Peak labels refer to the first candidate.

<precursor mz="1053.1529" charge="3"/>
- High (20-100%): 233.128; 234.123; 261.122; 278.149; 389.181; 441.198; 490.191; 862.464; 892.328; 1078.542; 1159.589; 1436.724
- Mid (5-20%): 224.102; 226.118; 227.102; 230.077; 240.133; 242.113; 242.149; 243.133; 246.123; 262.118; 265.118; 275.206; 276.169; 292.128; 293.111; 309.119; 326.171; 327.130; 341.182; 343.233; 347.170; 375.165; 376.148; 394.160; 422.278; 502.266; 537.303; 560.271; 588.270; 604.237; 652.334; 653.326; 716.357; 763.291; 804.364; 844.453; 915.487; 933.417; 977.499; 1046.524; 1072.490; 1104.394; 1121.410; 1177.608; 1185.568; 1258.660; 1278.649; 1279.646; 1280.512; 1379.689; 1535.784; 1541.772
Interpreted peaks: y(2) +KK at 275.206 | y(3) +F at 422.278 | y(4) +D at 537.303 | y(5) +D at 652.334 | y(7) +PL at 862.464 | y(8) +D at 977.499 | y(9) +T at 1078.542 | y(10) +V at 1177.608 | y(11) +T at 1278.649 | y(12) +T at 1379.689 | y(13) +G at 1436.724 | y(14) +V at 1535.784 | b(2) +ND at 230.077 | b(3) +P at 327.130 | b(5) +NY at 604.237 | b(10) at 1121.410 | y(7)-H2O at 844.453 | y(10)-H2O at 1159.589 | b(3)-H2O at 309.119 | b(10)-NH3 at 1104.394 | int(DPL) at 326.171 | int(PNY) at 375.165 | int(PYQ) at 389.181 | int(DPLD) at 441.198 | int(DPNY) at 490.191 | int(PYQL) at 502.266 | int(PLDDF) at 588.270 | int(PLDDFK) at 716.357 | y(11) iso1 at 1279.646
Top candidate: NDPNYDSGEEPYQLVGTTVTDPLDDFKK (confidence 0.99)
Elemental formula: C138H205N33O52 | Precursor error: -1.3 ppm | Share of listed intensity explained: 58% | Precursor neutral mass: 3156.437 Da | Stretches of unproven order: N1-D2, N4-Y5, D6-E10, P11-L14, P22-L23

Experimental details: The protease here was trypsin. Fragmentation by HCD.